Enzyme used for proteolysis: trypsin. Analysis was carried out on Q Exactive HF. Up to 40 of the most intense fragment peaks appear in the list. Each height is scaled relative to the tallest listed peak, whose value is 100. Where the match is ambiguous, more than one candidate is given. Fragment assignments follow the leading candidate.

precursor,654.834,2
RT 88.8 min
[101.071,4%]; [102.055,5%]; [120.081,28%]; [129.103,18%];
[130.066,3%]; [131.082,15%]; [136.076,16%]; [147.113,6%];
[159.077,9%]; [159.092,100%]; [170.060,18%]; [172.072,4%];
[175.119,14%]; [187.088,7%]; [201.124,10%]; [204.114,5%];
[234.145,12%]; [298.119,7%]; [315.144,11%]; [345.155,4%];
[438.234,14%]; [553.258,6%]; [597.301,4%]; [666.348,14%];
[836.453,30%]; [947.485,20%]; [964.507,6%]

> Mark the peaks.
147.113 [y1 +K] | 234.145 [y2 +S] | 438.234 [y4 +GF] | 553.258 [y5 +D] | 666.348 [y6 +L] | 836.453 [y8 +GI] | 964.507 [y9 +Q] | 159.077 [b2 +SA] | 345.155 [b3 +W] | 129.103 [y1-H2O] | 947.485 [y9-NH3] | 131.082 [a2] | 315.144 [internal WQ] | 101.071 [imm. Q] | 120.081 [imm. F] | 159.092 [imm. W]

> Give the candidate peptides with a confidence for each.
SAWQGILDGFSK (99%)